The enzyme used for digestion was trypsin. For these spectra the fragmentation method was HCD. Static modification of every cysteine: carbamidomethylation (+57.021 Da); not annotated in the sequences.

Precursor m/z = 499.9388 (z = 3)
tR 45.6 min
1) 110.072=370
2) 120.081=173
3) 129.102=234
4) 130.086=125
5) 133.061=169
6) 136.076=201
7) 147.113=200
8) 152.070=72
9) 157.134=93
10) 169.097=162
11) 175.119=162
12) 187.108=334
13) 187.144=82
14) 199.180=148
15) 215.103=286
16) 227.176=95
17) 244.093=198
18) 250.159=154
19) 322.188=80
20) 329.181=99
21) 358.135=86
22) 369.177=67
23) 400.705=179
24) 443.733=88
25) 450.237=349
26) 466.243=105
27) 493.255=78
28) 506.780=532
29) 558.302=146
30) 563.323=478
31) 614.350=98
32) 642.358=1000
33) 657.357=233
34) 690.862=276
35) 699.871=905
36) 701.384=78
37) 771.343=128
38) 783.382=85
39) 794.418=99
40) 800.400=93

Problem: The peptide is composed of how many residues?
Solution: 14 residues in total.

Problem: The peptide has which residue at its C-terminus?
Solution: R (arginine).

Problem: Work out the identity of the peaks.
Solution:
y1 175.119
y4++ 250.159
y7 800.400
y7++ 400.705
y8++ 450.237
y9++ 506.780
y10++ 563.323
y12++ 642.358
y13++ 699.871
b2 215.103
y7-NH3 783.382
y13-H2O++ 690.862
a2 187.108
int(AP) 169.097
int(LL-CO) 199.180
int(LL) 227.176

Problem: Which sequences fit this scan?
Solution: VDGTLLVGEDAPRR
Probability correct: 99%
Not ruled out: none in contention

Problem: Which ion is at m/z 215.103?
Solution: You are looking at b2 at m/z 215.103, which corresponds to the first 2 residues (VD), charge 1+.

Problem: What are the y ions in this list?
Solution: y1, y4, y7, y8, y9, y10, y12 and y13.